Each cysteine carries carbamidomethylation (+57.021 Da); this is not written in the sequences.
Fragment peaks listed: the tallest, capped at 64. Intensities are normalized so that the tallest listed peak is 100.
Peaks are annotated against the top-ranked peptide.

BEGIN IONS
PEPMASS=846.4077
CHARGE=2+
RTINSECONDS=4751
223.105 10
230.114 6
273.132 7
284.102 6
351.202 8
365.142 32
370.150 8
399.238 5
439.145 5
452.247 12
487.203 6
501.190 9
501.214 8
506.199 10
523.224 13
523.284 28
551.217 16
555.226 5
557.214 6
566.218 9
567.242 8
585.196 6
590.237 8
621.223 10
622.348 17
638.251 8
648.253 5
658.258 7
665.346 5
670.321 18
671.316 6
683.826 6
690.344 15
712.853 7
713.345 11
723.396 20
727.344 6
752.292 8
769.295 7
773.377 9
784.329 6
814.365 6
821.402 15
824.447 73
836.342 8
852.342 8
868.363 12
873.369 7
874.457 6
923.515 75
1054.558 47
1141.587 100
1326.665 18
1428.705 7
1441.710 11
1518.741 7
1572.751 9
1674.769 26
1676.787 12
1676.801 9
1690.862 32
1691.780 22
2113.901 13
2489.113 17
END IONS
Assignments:
- y3 +FGK, 351.202
- y4 +T, 452.247
- y5 +A, 523.284
- y6 +V, 622.348
- y7 +T, 723.396
- y8 +T, 824.447
- y9 +V, 923.515
- y10 +M, 1054.558
- y11 +S, 1141.587
- y13 +NW, 1441.710
- b3 +SYN, 365.142
- b4 +W, 551.217
- b5 +S, 638.251
- b6 +M, 769.295
- b7 +V, 868.363
- y13-NH3++, 712.853
- b5-NH3, 621.223
- a2, 223.105
- a4, 523.224
First choice: SYNWSMVTTVATFGK (99%)
Modified residues: none | Formula: C77H114N18O23S | Theoretical neutral mass: 1690.8025 Da | Error: -1.0 ppm | Share of listed intensity explained: 54% | Bond coverage: 11 of 14 | Source protein: Di-N-acetylchitobiase (ctbs, A0A8D0DE92) | Order taken from the database: S1-Y2, F13-K15

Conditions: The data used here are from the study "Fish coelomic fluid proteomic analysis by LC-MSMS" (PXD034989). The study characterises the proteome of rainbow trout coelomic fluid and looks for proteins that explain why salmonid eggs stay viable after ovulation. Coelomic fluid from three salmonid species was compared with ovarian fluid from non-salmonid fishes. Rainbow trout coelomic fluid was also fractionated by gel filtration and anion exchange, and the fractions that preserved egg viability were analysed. Proteins were cut into peptides with trypsin. MS instrument: timsTOF Pro.